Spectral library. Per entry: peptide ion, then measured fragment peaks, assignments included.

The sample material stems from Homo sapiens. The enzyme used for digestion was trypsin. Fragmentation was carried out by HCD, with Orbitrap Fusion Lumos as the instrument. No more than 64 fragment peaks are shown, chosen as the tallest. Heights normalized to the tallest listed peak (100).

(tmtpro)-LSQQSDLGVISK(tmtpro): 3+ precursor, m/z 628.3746
110.071 6
120.081 34
136.076 9
178.408 100
183.113 3
201.123 3
226.082 4
229.118 3
230.170 4
244.093 5
305.214 9 cleaved tag
308.193 3
323.225 9
325.711 3
327.183 3
331.124 3 internal-QSD
361.693 3
381.228 10
384.204 5
388.288 5
394.254 4
415.738 4
418.299 18 b1
424.744 3
433.273 21
439.720 3
440.211 5
448.725 44
451.320 30 y1
466.743 3
468.277 5
473.251 6
482.257 5
505.331 8 b2
522.358 3
538.352 49 y2
567.309 4
569.325 4
591.379 5
596.336 16
607.366 5
609.389 4
633.390 18 b3
651.436 29 y3
653.358 17
709.420 3
750.505 3 y4
761.448 8 b4
767.401 20
807.526 8 y5
824.447 19
848.480 3 b5
868.450 5
896.443 74
929.598 3
963.507 29 b6
967.518 4
995.512 35
1076.589 5 b7
1114.582 3
1133.612 20 b8
1142.579 9
1162.606 3
1232.679 3 b9
Certainty: 0.99

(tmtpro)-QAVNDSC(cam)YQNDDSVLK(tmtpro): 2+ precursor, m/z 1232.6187
178.400 4
178.405 56
178.411 66
230.170 25
232.176 6
233.180 7
248.193 6
305.214 22 cleaved tag
388.287 8
405.278 15 a1
433.273 67 b1
451.320 100 y1
476.315 10 a2
504.310 51 b2
564.404 61 y2
575.383 14 a3
603.379 44 b3
663.472 16 y3
717.421 18 b4
750.504 48 y4
815.419 4 b5-NH3
832.448 57 b5
865.531 22 y5
919.481 16 b6
980.558 12 y6
1051.517 7 a7
1061.499 4 b7-H2O
1079.510 23 b7
1094.601 21 y7
1151.565 4
1205.640 8 y8-NH3
1214.580 8 a8
1222.660 9 y8
1224.112 12 parent-NH3(2+)
1224.607 35
1242.574 14 b8
1243.577 14 b8 isotope
1343.642 4
1370.633 13 b9
1371.636 15 b9 isotope
1385.723 10 y9
1386.726 12 y9 isotope
1484.676 7 b10
1485.677 8 b10 isotope
1546.758 9
1599.703 8 b11
1600.703 15 b11 isotope
1632.786 13 y11
1633.787 21 y11 isotope
1698.706 6
1714.729 9 b12
1715.732 20
1748.812 9
1801.770 6 b13
1802.768 8 b13 isotope
1822.157 6
1861.851 7 y13
1862.856 9 y13 isotope
1883.826 5
1886.474 4
1900.837 4 b14
1901.831 12
1961.929 6
1997.893 4
Certainty: 0.99

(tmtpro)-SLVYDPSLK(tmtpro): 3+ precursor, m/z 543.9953
120.081 14
136.076 52 imm. Y
157.097 15 internal-PS-CO
167.082 12 internal-PS-H2O
173.128 3
178.403 2
178.409 36
185.092 20 internal-PS
192.065 4
209.092 3
213.087 3 internal-DP
230.170 9
232.177 2
233.092 2
233.180 3
235.144 2
251.103 3 internal-YD-CO
262.071 3
279.098 19 internal-YD
280.166 6
282.109 8 internal-DPS-H2O
300.119 5 internal-DPS
305.214 10 cleaved tag
365.743 3 y4-H2O(2+)
374.748 33 y4(2+)
378.166 4 internal-VYD
388.288 6
392.247 21 b1
447.289 2
450.318 4
451.320 100 y1
473.342 4
477.336 7 a2
487.321 6 b2-H2O
501.336 9
505.331 70 b2
519.328 2
541.821 9
552.367 4
563.402 2
564.404 53 y2
576.404 10 a3
598.363 12
603.397 4
604.399 100 b3
632.369 5
633.372 7
633.426 8 y3-H2O
650.433 3
651.436 60 y3
654.905 7
661.421 14
677.379 2
678.382 2
690.423 2
730.478 5 y4-H2O
739.466 4 a4
748.489 38 y4
767.462 20 b4
863.515 4 y5
881.485 3
882.489 85 b5
1048.562 8 b7-H2O
1066.573 3 b7
Certainty: 0.99

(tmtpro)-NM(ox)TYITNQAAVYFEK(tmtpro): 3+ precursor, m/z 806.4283
120.081 6 imm. F
136.076 32 imm. Y
178.405 61
178.412 39
200.103 6 internal-QA
216.097 10 internal-TN
230.170 12
243.108 19 internal-NQ
283.143 7
305.214 13 cleaved tag
314.146 7 internal-NQA
323.225 7
325.169 10
327.130 10
334.174 8 internal-AVY
344.156 19 internal-TNQ
392.703 6
404.283 6
406.701 24
415.193 9 internal-TNQA
415.705 14
419.257 10 b1
451.320 67 y1
472.247 15
513.766 12
522.771 24
562.353 9 y2-H2O
566.293 8 b2
570.788 7
579.793 8
580.362 63 y2
586.690 8
588.860 7
611.823 9
634.816 8
635.309 16
638.394 7
643.822 73
647.342 11
649.330 8 b3-H2O
667.341 31 b3
670.335 8
670.828 16
679.340 73
706.347 6
727.431 75 y3
766.405 11 b4-CH4SO
797.953 7
830.403 77 b4
879.489 15 b5-CH4SO
890.494 96 y4
915.492 8 a5
943.487 100 b5
989.562 29 y5
1026.524 10 b6-H2O
1044.534 38 b6
1060.599 26 y6
1131.636 11 y7
1158.577 18 b7
1450.786 9
1451.785 12
1454.799 8
1455.802 9
1456.805 12
Certainty: 0.99

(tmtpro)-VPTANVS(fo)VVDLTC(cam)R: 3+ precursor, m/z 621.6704
169.097 3
175.119 9 y1
178.404 5
178.410 21
181.097 3
186.087 8 internal-AN
186.123 7 internal-NV-CO
214.118 3 internal-NV
215.102 3 internal-VS(fo)
240.134 2
266.113 3
278.692 4
283.140 7
292.690 6
301.695 2
305.214 4 cleaved tag
314.211 4
318.123 7 y2-NH3
328.208 16
335.149 6 y2
337.150 5
376.288 10 a1
384.187 9 internal-PTAN
385.230 9
394.235 4
403.280 4
404.283 100 b1
411.187 3
412.253 2
419.170 6 y3-NH3
436.197 14 y3
443.769 5
460.762 3
469.767 5
478.280 6
505.303 3
535.251 4
548.373 5
549.281 47 y4
558.357 3
584.373 20 b3-H2O
602.383 33 b3
629.394 2
645.425 3 a4
647.281 3 y5-NH3
655.410 4 b4-H2O
664.308 50 y5
673.420 43 b4
759.468 4 a5
763.376 49 y6
778.354 2
787.463 52 b5
862.444 21 y7
886.531 3 b6
931.466 9
938.526 7
955.553 12
959.460 12 y8-H2O
977.471 80 y8
984.532 3 b7-NH3
1001.558 4 b7
1030.534 5
1076.539 9 y9
1190.581 4 y10
Certainty: 0.90